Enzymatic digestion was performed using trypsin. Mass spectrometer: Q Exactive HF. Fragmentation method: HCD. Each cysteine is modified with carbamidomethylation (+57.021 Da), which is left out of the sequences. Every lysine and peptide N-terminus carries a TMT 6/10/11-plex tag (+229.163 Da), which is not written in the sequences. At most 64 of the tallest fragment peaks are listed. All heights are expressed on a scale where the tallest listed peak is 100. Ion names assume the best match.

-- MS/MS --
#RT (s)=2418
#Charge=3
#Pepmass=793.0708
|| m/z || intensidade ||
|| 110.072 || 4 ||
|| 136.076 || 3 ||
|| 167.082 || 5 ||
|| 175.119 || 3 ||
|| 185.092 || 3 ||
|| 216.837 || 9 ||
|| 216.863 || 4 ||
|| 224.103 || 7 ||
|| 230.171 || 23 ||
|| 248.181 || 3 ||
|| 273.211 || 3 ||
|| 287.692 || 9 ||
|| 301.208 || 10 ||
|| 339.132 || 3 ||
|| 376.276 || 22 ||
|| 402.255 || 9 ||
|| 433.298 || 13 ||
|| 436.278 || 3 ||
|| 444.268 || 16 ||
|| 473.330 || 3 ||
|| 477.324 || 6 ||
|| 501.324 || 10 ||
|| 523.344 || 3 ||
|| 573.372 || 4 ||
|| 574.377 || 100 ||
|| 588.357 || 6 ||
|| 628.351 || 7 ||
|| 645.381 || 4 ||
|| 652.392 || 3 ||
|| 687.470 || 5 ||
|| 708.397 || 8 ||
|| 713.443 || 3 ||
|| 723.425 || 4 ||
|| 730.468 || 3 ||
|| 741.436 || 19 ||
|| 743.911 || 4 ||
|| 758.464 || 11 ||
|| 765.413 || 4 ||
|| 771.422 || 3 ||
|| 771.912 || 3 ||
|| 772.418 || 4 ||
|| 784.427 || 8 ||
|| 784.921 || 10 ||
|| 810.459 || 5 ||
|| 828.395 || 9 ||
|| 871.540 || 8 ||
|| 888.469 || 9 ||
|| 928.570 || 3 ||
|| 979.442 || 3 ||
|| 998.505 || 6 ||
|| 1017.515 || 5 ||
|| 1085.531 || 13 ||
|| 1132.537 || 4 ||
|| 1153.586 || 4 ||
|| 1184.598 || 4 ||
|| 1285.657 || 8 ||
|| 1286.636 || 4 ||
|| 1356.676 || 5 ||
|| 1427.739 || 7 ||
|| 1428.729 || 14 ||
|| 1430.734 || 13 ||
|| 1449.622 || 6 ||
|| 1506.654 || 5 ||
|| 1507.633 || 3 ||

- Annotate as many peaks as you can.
  * 574.377 = y3
* 230.171 = intact tag
* 376.276 = y1
* 741.436 = b5
* 444.268 = b2
* 287.692 = y3^2+
* 888.469 = b6
* 871.540 = y6
* 628.351 = b4
* 1449.622 = b11
* 477.324 = y2
* 1017.515 = b7
* 167.082 = internal PS-18
* 1506.654 = b12
* 687.470 = y4
* 1132.537 = b8
* 723.425 = b5-18
* 436.278 = y6^2+
* 928.570 = y7
* 713.443 = a5
* 185.092 = internal PS

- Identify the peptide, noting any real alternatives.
  VDPSLM[Oxidation]EDSDDGPSLPTK
Confidence in the match: near certain

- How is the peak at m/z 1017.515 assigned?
  Peak m/z 1017.515 -> b7: the first 7 residues (VDPSLME), charge 1+.